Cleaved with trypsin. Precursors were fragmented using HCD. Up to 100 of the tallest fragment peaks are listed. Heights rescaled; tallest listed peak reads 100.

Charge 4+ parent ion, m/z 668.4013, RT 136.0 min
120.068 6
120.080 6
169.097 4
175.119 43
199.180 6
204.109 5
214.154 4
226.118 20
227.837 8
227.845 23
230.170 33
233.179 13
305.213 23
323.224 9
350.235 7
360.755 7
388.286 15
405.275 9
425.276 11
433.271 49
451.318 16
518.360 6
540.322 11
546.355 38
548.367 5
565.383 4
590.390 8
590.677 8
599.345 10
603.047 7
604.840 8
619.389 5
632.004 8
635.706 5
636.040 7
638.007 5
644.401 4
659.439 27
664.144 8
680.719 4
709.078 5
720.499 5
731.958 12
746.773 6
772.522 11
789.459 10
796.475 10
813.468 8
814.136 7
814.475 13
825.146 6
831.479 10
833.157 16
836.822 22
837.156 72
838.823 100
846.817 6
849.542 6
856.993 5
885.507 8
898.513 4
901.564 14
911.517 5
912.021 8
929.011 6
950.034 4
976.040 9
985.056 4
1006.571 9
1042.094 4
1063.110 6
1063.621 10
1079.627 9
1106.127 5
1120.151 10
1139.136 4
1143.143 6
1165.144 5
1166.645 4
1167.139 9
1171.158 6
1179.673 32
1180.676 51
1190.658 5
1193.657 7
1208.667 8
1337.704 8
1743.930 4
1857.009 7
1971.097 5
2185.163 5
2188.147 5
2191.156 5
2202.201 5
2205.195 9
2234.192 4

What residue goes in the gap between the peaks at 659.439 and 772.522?
Observed 113.083, residue mass 113.084, matched to leucine or isoleucine (L/I).

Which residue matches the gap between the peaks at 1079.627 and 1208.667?
Between the peaks lies a gap of 129.040, matching glutamate (E), for which the residue mass is 129.043.

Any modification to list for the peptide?
Yes. To be listed: a TMTpro tag on the N-terminus, a TMTpro tag on K6 and a TMTpro tag on K13.

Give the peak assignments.
  175.12 y1
  305.21 whole tag
  360.76 y3^2
  405.28 a1
  425.28 y4^2
  433.27 b1
  518.36 a2
  540.32 y6^2
  546.36 b2
  590.39 y2-17
  590.68 y9^3
  604.84 y7^2
  659.44 b3
  664.14 parent-17^4
  709.08 y12^3
  720.50 y3
  731.96 b7^2
  746.77 y13^3
  772.52 b4
  796.48 b8^2
  849.54 y4
  885.51 y9^2
  901.56 b5
  911.52 b10^2
  912.02 b10^2 M+1
  950.03 y10^2
  976.04 b11^2
  1006.57 y11^2
  1063.11 y12^2
  1063.62 y12^2 M+1
  1079.63 y6
  1190.66 y7-18
  1208.67 y7
  1337.70 y8

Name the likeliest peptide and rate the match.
{"(+304.21)-QIILEK(+304.21)EETEELK(+304.21)R": "99%"}

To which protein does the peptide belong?
X-ray repair cross-complementing protein 6 (XRCC6, P12956), residues 326 to 339.

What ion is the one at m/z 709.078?
The ion at m/z 709.078 is y12^3, corresponding to the last 12 residues (ILEKEETEELKR), charge 3+.

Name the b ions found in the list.
b1, b2, b3, b4, b5, b7, b8, b10 and b11.